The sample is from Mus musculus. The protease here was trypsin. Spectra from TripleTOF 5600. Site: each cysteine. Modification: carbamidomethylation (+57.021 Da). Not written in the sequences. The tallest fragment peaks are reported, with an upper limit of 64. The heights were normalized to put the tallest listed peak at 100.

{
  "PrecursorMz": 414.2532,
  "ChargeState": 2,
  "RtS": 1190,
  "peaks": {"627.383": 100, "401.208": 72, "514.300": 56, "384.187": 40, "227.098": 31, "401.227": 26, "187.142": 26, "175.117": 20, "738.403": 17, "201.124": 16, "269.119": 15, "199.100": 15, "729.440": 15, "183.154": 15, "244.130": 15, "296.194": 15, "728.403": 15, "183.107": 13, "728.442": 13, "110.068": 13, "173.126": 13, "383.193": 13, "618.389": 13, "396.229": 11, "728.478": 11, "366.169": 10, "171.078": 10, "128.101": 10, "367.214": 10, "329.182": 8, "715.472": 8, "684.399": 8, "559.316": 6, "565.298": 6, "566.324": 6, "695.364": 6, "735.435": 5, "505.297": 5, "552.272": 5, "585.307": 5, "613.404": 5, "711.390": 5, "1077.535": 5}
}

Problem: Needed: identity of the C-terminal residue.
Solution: R = arginine.

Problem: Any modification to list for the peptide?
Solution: No, there is none to report.

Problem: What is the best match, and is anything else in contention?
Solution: VTLLPER
P(correct): 99%

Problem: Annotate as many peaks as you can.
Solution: 173.13 [a2], 175.12 [y1], 201.12 [b2], 296.19 [b3-18], 384.19 [y3-17], 401.21 [y3], 514.30 [y4], 627.38 [y5], 711.39 [y6-17], 728.44 [y6]

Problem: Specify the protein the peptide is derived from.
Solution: Protein Niban 1 (Niban1, Q3UW53), residues 412 to 418.

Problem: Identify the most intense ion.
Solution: m/z 627.383 represents y5, namely the last 5 residues (LLPER), charge 1+.